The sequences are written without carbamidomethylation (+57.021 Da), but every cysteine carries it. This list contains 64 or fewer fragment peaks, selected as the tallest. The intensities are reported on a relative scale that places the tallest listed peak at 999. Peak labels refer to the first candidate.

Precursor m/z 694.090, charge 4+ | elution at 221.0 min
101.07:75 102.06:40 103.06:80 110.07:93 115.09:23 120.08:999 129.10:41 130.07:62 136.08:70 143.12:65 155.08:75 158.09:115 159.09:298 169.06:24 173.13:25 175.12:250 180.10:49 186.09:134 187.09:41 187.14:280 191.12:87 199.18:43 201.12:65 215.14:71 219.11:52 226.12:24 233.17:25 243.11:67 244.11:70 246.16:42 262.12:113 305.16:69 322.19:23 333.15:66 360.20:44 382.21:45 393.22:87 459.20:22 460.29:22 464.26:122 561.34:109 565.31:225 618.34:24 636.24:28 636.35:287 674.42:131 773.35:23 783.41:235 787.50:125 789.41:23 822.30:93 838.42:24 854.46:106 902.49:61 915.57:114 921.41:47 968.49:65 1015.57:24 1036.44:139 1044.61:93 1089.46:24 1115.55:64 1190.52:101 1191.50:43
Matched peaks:
175.12: y1 +R
322.19: y2 +F
393.22: y3 +A
464.26: y4 +A
565.31: y5 +T
636.35: y6 +A
783.41: y7 +F
854.46: y8 +A
968.49: y9 +N
1115.55: y10 +F
215.14: b2 +TL
921.41: b8
1036.44: b9 +D
1190.52: b11 +PG
773.35: b15^2
158.09: y1-NH3
305.16: y2-NH3
618.34: y6-H2O
187.14: a2
155.08: internal PG
186.09: internal NA
191.12: internal AF-CO
219.11: internal AF
243.11: internal NAG
262.12: internal FN
333.15: internal FNA
382.21: internal PGIN
102.06: imm(E)
110.07: imm(H)
120.08: imm(F)
136.08: imm(Y)
Sequence: TLGEYHGYDPGINAGIFNAFATAAFR
Match probability: 99%
Other possibilities: n/a
Mods: none | Elemental formula: C128H181N33O37 | Calculated monoisotopic mass: 2772.3296 Da | Backbone bonds with an ion: 15 of 25 | Source protein: Peroxidasin homolog (PXDN, Q92626) | Organism: Homo sapiens

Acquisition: The sample is from Homo sapiens. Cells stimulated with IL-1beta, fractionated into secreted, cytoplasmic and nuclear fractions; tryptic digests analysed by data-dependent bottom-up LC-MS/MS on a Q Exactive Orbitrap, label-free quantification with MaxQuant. Experimental condition: strain: HUVEC (primary human umbilical vein endothelial cells); material: endothelial cells; treatment: interleukin 1-beta; extract: nuclear protein fraction; method: label-free DDA, Q Exactive. Digested with trypsin. The experiment used HCD for fragmentation.